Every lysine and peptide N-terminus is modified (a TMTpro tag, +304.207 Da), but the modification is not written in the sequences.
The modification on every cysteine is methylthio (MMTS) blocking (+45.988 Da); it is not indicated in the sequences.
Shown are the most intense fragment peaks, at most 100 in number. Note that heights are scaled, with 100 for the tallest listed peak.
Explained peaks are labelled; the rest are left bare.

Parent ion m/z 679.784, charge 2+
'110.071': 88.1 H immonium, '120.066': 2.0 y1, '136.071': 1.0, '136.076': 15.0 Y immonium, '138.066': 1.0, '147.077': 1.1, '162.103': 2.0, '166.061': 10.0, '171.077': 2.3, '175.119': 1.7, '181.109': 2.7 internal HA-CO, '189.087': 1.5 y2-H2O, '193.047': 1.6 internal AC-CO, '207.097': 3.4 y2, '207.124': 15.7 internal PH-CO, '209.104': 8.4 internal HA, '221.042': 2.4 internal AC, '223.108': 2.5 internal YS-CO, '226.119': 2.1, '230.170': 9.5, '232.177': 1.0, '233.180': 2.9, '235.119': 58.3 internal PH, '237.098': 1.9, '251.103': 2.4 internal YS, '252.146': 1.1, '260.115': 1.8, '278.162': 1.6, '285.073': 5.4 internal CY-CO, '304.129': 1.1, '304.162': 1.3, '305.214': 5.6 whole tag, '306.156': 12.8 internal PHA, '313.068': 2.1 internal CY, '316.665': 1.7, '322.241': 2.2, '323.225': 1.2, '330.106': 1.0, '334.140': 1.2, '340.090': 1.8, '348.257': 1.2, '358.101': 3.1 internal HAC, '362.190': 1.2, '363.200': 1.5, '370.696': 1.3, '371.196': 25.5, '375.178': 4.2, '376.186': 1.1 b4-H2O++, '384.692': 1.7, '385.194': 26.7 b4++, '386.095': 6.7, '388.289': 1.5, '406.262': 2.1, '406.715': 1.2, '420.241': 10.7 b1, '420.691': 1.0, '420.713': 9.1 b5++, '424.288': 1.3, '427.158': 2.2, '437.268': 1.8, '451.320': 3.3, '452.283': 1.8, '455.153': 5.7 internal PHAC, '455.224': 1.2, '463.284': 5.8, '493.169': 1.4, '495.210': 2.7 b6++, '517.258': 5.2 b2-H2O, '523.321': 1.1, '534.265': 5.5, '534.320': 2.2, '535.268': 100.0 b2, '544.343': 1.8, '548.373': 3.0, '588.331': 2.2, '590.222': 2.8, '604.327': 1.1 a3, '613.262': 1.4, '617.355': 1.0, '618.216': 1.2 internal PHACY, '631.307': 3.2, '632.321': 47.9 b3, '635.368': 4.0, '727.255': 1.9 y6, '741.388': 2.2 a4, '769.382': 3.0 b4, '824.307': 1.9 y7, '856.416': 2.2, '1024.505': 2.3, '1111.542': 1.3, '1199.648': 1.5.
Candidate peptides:
  DDPHACYST [99%]
Mods: only the fixed ones; Elemental formula: C50[13C]7H84N12[15N]2O20S2; Theoretical neutral mass: 1357.5603 Da; Matched intensity: 74%; Backbone bonds with an ion: 8 of 8; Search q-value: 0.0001; Measured neutral mass: 1357.553 Da; Order not shown by the fragments: none

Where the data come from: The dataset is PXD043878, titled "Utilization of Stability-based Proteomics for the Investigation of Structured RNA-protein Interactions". The sample under study is from Homo sapiens. Sample conditions: strain: LNCaP; material: nuclear lysate. The protease here was trypsin. Peptides were fragmented with HCD and the spectra were recorded on Orbitrap Exploris 480.